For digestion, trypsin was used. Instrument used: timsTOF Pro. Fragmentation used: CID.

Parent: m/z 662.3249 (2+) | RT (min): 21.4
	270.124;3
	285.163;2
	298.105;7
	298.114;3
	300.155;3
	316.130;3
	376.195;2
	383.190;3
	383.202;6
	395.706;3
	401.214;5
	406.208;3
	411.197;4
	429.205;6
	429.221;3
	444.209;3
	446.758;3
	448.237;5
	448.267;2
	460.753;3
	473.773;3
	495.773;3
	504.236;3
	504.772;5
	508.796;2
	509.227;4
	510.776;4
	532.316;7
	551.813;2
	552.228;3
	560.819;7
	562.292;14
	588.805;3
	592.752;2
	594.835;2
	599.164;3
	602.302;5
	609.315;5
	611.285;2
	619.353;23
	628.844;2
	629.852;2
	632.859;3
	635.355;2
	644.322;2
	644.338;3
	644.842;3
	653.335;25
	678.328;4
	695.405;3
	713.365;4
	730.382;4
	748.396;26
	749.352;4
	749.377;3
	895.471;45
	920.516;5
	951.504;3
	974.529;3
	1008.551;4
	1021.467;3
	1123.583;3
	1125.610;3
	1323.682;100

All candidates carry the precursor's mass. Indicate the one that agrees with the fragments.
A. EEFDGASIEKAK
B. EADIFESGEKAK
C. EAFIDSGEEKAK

Option B. For the b and y ions, the match counts are 0 for A, 9 for B and 3 for C.

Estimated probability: 99%
Assigned peaks:
m/z 298.11: b(3)-H2O
m/z 376.20: int. DIF
m/z 411.20: b(4)-H2O
m/z 429.21: b(4)
m/z 448.24: y(8)++
m/z 495.77: y(9)-H2O++
m/z 504.77: y(9)++
m/z 532.32: y(5)
m/z 562.29: y(10)++
m/z 588.81: y(11)-H2O++
m/z 619.35: y(6)
m/z 653.34: p-H2O++
m/z 730.38: y(7)-H2O
m/z 748.40: y(7)
m/z 895.47: y(8)
m/z 1008.55: y(9)
m/z 1123.58: y(10)